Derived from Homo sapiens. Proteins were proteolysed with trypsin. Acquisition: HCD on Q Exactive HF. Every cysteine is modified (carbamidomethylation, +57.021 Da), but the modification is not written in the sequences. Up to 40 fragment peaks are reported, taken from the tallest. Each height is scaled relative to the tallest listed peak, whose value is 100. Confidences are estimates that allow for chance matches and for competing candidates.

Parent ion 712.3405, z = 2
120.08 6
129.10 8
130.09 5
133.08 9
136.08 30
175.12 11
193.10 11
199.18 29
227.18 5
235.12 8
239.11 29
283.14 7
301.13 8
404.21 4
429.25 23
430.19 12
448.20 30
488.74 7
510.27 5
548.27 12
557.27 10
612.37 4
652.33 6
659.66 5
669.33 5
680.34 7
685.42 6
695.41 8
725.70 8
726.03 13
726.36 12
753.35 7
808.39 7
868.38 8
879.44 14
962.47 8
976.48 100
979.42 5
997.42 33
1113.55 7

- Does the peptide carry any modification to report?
  No modifications to list.

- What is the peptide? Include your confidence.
    FYHPAQEYNVR [99%]

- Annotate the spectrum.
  {"120.08": "Imm-F", "136.08": "Imm-Y", "175.12": "y1", "235.12": "int(HP)", "283.14": "a2", "301.13": "int(YH)", "430.19": "b3-H2O", "448.20": "b3", "488.74": "y8 2+", "548.27": "y9-H2O 2+", "557.27": "y9 2+", "680.34": "y5", "808.39": "y6", "879.44": "y7", "976.48": "y8", "1113.55": "y9"}

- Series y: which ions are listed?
  y1, y5, y6, y7, y8 and y9.

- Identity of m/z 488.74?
  The ion at m/z 488.74 is y8 2+, corresponding to the last 8 residues (PAQEYNVR), charge 2+.

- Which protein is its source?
  Casein kinase II subunit alpha' (CSNK2A2, P19784), residues 182 to 192.

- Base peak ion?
  m/z 976.48: y8, the last 8 residues (PAQEYNVR), charge 1+.